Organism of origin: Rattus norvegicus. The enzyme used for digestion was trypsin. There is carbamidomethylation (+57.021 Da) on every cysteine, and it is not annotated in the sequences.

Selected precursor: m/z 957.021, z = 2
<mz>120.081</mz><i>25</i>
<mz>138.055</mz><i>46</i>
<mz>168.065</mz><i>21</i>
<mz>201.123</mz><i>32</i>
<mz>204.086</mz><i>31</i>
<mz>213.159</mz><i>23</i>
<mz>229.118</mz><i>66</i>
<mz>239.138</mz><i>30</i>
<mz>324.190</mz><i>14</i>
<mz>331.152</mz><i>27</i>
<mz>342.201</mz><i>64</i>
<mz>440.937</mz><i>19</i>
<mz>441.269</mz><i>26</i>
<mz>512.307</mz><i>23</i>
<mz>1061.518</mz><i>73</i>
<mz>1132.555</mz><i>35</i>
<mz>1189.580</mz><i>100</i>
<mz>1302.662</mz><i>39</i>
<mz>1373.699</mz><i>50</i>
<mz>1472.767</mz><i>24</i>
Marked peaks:
- 1061.52: y9
- 1132.56: y10 +A
- 1189.58: y11 +G
- 1302.66: y12 +L
- 1373.70: y13 +A
- 1472.77: y14 +V
- 229.12: b2 +EV
- 342.20: b3 +L
- 441.27: b4 +V
- 324.19: b3-H2O
- 201.12: a2
- 213.16: VL internal
Match: EVLVVALGAPALMTCVNR
Estimated probability: 90%
Chemical formula: C83H145N23O24S2
Calculated mass: 1912.0274 Da
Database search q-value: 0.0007
Source protein: Matrix remodeling-associated protein 8 (Mxra8, Q5XI43)
Position in protein: 171-188
Taxon: Rattus norvegicus
Precursor neutral mass: 1912.027 Da